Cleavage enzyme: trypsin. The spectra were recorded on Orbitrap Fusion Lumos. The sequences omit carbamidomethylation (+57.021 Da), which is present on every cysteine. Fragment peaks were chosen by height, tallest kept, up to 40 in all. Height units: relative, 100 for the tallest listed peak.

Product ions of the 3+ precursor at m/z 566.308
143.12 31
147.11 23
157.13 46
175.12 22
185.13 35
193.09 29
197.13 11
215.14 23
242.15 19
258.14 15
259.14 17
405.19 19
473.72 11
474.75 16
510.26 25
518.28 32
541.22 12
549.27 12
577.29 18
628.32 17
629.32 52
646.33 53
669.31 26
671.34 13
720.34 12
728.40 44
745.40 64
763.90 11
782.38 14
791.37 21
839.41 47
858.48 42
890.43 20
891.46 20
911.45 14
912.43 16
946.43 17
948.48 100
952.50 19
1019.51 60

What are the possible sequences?
AVKPEEGQLVQLEEK, probability 99%

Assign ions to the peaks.
745.40 y6, 646.33 y5, 839.41 b8, 858.48 y7, 518.28 y4, 143.12 a2, 147.11 y1, 952.50 b9, 405.19 y3, 628.32 y5-H2O, 258.14 y2-H2O, 541.22 PEEGQ internal, 763.90 y13²⁺

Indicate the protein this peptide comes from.
ATP-binding cassette sub-family C member 5 (ABCC5, O15440), residues 822 to 836.